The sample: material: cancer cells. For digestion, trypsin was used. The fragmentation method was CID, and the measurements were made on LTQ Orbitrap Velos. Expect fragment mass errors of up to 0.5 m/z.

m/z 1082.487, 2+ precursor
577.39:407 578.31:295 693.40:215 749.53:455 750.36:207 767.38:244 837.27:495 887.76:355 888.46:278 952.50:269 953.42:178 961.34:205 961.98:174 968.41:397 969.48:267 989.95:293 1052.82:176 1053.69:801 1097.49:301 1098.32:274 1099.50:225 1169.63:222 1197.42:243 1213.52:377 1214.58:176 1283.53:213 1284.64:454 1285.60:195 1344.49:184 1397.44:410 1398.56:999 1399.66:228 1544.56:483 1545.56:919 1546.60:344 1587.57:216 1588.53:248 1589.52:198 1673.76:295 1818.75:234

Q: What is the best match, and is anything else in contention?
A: WGFTKFNADEFEDMVAEK [99%]

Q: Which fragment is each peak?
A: y5+ 577.39; b6+ 767.38; y14++ 837.27; y15++ 887.76; b8+ 952.50; b8+ 13C 953.42; y8+ 968.41; y8+ 13C 969.48; y9+ 1097.49; y11+ 1283.53; y12+ 1397.44; y13+ 1544.56; b13+ 1587.57; b13+ 13C 1588.53